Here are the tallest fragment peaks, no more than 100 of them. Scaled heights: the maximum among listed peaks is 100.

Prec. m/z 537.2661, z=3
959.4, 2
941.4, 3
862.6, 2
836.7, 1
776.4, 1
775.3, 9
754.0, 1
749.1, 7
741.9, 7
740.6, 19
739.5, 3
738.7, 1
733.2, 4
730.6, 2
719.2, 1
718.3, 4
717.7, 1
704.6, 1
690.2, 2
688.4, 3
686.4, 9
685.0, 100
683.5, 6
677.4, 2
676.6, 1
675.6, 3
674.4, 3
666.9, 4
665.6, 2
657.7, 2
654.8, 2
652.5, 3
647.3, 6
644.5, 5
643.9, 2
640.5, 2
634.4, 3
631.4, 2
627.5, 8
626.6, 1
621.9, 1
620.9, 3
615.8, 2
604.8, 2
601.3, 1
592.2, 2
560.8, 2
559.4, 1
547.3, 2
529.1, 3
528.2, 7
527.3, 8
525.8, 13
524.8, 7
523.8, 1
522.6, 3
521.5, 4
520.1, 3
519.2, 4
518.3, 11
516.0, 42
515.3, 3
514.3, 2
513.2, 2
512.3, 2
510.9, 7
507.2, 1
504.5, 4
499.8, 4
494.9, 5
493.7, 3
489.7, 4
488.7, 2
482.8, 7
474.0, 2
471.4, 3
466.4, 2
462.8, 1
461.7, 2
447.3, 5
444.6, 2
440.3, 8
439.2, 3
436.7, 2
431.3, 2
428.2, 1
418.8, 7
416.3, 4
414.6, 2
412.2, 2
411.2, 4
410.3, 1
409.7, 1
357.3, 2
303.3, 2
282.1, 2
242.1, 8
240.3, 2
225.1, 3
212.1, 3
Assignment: LQDQ(+0.98)DERARQGHR
Conf.: moderate
Lower-ranked matches: LQDQDERARQ(+0.98)GHR [very weak]
Same sequence; the site is what is uncertain.
Observed mass: 1608.776 Da
Assignments (top candidate):
m/z 242.1: b2
m/z 627.5: y10^2
m/z 685.0: y11^2

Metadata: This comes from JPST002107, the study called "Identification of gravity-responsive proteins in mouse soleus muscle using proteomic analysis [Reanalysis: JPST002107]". The sample under study is from Mus musculus. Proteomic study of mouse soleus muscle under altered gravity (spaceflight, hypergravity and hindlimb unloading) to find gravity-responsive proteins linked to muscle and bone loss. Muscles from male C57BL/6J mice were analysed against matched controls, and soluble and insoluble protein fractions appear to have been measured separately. Proteins were subjected to digestion with trypsin. Instrument = LTQ Orbitrap Elite; fragmentation = CID. Fragments were measured at unit resolution, so match them within 0.5 m/z.